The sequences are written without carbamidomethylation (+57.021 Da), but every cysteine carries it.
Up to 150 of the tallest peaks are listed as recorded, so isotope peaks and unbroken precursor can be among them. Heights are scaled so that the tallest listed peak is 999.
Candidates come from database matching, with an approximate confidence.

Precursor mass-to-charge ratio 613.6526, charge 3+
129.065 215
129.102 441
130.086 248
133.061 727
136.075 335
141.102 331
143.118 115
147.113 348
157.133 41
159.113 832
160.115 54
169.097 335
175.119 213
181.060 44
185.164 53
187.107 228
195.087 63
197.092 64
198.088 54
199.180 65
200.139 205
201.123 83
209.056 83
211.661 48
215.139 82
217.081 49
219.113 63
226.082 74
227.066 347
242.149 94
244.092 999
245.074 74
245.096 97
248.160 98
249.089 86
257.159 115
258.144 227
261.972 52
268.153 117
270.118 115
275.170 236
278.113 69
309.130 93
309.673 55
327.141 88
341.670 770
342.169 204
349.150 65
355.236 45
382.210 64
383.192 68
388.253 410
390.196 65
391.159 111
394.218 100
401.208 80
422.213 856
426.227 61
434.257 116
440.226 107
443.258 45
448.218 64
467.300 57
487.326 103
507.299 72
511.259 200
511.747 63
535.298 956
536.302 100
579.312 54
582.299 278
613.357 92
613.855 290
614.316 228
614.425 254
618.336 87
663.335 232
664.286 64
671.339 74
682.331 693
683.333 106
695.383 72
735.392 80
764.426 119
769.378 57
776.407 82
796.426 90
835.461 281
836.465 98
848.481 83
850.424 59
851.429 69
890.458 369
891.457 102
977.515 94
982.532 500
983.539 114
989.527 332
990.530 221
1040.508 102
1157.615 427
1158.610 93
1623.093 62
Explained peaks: 147.113 is y1 | 248.160 is y2 | 434.257 is y4 | 663.335 is y6 | 776.407 is y7 | 890.458 is y8 | 989.527 is y9 | 1157.615 is y11 | 579.312 is y11^2 | 195.087 is b2 | 309.130 is b3 | 422.213 is b4 | 535.298 is b5 | 268.153 is b5^2 | 682.331 is b6 | 341.670 is b6^2 | 390.196 is b7^2 | 850.424 is b8 | 129.102 is y1-H2O | 130.086 is y1-NH3 | 618.336 is b6-CH4SO | 394.218 is a4 | 507.299 is a5 | 382.210 is internal PAVN | 342.169 is b6^2+i | 536.302 is b5+i | 683.333 is b6+i | 891.457 is y8+i | 990.530 is y9+i | 1158.610 is y11+i
Peptide matches:
1. HGNLLM[Oxidation]PAVNINDSVTK (confidence 99%)
Theoretical neutral mass: 1837.9356 Da; Precursor mass error: +0.2 ppm; Matched intensity: 39%; Cleavages seen: 13 of 16; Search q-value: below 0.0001; Protein: Adenosylhomocysteinase (TRIADDRAFT_63278, B3RVD8); Order not fixed by the main ion series: H1-G2, N12-D13, S14-V15

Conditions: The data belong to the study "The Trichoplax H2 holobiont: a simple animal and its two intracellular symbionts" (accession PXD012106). Species of origin: Trichoplax sp. H2. Sample details: material: whole animals. Protein digestion was performed with trypsin. Peptides were fragmented with HCD and the spectra were recorded on Q Exactive.